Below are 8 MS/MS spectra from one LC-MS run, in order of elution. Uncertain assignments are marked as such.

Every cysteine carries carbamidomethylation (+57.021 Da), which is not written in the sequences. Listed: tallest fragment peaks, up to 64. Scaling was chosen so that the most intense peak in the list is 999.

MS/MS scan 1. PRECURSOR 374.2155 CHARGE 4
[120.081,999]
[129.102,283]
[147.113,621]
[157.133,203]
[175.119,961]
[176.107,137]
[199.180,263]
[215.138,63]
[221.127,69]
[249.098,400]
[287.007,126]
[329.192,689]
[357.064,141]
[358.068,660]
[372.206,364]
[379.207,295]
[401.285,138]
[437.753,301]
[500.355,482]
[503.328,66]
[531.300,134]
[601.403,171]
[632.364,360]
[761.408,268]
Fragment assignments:
* 175.119 = y1
* 503.328 = y4
* 632.364 = y5
* 761.408 = y6
* 437.753 = y7²⁺
* 379.207 = b3
* 372.206 = y6-H2O²⁺
* 249.098 = b2-NH3
* 531.300 = b5-H2O
Interpretation: QHIVAALEESLKR
Certainty: near certain
Elemental formula: C65H112N20O20; Mass error: -2.2 ppm; Cleavages seen: 6 of 12; Neutral mass: 1492.833 Da

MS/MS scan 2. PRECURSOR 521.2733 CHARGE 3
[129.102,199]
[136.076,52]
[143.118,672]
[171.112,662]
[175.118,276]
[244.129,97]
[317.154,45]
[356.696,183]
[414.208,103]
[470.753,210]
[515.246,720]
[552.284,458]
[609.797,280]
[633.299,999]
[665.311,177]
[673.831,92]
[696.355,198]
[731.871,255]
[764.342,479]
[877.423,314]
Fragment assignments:
* 175.118 = y1
* 633.299 = y5
* 317.154 = y5²⁺
* 764.342 = y6
* 877.423 = y7
* 696.355 = y12²⁺
* 731.871 = y13²⁺
* 171.112 = b2
* 143.118 = a2
* 244.129 = internal DK
Interpretation: VAASIDKLMPTMER
Certainty: very likely
Elemental formula: C66H116N18O21S2; Mass error: -1.5 ppm; Cleavages seen: 6 of 13; Neutral mass: 1560.798 Da

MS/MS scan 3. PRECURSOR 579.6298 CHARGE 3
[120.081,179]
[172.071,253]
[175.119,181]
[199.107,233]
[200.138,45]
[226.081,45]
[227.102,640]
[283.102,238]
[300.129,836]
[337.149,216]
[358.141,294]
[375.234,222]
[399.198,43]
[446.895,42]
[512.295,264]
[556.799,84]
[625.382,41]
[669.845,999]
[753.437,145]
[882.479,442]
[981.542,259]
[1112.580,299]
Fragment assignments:
* 175.119 = y1
* 375.234 = y3
* 512.295 = y4
* 625.382 = y5
* 753.437 = y6
* 882.479 = y7
* 981.542 = y8
* 1112.580 = y9
* 556.799 = y9²⁺
* 669.845 = y11²⁺
* 172.071 = b2
* 300.129 = b3
* 399.198 = b4
* 283.102 = b3-NH3
* 199.107 = internal PE-CO
* 227.102 = internal PE
* 358.141 = internal PEM
Interpretation: GNQVPEMVEQLHSIR
Certainty: near certain
Elemental formula: C73H121N23O24S; Mass error: +0.0 ppm; Cleavages seen: 11 of 14; Neutral mass: 1735.868 Da

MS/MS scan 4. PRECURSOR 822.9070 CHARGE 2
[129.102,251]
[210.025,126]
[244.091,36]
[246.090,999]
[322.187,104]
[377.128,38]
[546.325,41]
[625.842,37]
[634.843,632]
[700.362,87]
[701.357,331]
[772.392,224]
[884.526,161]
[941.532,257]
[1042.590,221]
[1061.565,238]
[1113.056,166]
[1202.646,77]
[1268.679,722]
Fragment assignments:
* 546.325 = y5
* 884.526 = y9
* 941.532 = y10
* 1042.590 = y11
* 1268.679 = y13
* 634.843 = y13²⁺
* 700.362 = y14²⁺
* 246.090 = b2
* 377.128 = b3
* 129.102 = y1-H2O
* 625.842 = y13-H2O²⁺
Interpretation: MNMPETGPAGIASQLK
Certainty: very likely
Elemental formula: C69H117N19O23S2; Mass error: -1.0 ppm; Cleavages seen: 6 of 15; Neutral mass: 1643.799 Da

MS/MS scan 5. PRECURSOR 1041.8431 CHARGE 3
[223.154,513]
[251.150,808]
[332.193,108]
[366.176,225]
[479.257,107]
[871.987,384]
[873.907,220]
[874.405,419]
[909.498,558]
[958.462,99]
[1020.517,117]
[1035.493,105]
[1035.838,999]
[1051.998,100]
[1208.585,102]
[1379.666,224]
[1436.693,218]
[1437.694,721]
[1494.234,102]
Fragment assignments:
* 332.193 = y3
* 479.257 = y4
* 958.462 = y17²⁺
* 1379.666 = y24²⁺
* 251.150 = b2
* 366.176 = b3
* 1208.585 = b10
* 873.907 = b15²⁺
* 1051.998 = b18²⁺
* 223.154 = a2
* 1035.838 = parent-H2O³⁺
* 874.405 = b15²⁺ isotope
Interpretation: HLDGICHIYVSQHADLDKAWDVAFNAK
Certainty: very likely
Elemental formula: C140H207N39O41S; Mass error: +1.4 ppm; Cleavages seen: 7 of 26; Neutral mass: 3122.507 Da

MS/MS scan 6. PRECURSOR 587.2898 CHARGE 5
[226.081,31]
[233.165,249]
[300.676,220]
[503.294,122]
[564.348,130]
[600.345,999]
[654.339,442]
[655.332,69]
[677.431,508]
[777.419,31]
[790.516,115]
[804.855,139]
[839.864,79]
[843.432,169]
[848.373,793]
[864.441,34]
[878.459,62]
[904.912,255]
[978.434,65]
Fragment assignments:
* 654.339 = y5
* 804.855 = y13²⁺
* 848.373 = y14²⁺
* 904.912 = y15²⁺
* 878.459 = b8
* 839.864 = y14-NH3²⁺
Interpretation: LSFDKLSSVFLSSTNHEEEQPCHLK
Certainty: very likely
Elemental formula: C128H198N34O43S; Mass error: +1.8 ppm; Cleavages seen: 5 of 24; Neutral mass: 2931.413 Da
Probably co-isolated: HIISLLLENEPGALSR/3 at m/z 588.00, with y5 503.294, b5 564.348, y6 600.345, b6 677.431, b7 790.516, y8 843.432

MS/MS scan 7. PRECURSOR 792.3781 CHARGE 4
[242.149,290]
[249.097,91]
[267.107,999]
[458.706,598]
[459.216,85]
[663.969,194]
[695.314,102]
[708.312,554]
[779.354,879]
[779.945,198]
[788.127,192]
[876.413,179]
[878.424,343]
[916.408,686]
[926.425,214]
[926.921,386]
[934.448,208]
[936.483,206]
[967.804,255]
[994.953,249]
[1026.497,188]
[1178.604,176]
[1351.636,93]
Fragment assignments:
* 708.312 = y5
* 779.354 = y6
* 916.408 = y7
* 458.706 = y7²⁺
* 695.314 = y12²⁺
* 926.425 = y16²⁺
* 994.953 = y17²⁺
* 1351.636 = y24²⁺
* 934.448 = y25³⁺
* 267.107 = b2
* 936.483 = b9
* 1178.604 = b11
* 249.097 = b2-H2O
* 788.127 = parent-NH3⁴⁺
* 926.921 = y16²⁺ isotope
Interpretation: HEVVATLADIEHSLFDEGSTVHALMCER
Certainty: very likely
Elemental formula: C135H212N38O46S2; Mass error: -0.8 ppm; Cleavages seen: 10 of 27; Neutral mass: 3165.483 Da

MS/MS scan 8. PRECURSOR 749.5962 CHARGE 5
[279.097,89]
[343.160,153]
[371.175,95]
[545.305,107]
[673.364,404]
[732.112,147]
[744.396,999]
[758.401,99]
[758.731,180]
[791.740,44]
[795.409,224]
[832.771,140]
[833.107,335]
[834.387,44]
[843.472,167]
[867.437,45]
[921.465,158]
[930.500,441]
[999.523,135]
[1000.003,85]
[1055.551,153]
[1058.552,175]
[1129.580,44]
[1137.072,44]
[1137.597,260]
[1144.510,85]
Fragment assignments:
* 545.305 = y4
* 673.364 = y5
* 744.396 = y6
* 843.472 = y7
* 930.500 = y8
* 1058.552 = y9
* 1129.580 = y10
* 1055.551 = y19-H2O²⁺
Interpretation: QMGVPVHINIEEIRKPELDGM(ox)LVAQSVAQQLER
Certainty: long shot
Alternative assignments: QM(ox)GVPVHINIEEIRKPELDGMLVAQSVAQQLER, long shot
Localization is not certain.
Neutral mass: 3742.945 Da

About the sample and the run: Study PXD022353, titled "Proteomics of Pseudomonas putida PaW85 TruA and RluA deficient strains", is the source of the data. The sample originates from Pseudomonas putida KT2440. The peptides result from digestion with trypsin. The experiment used LTQ Orbitrap XL as its mass spectrometer.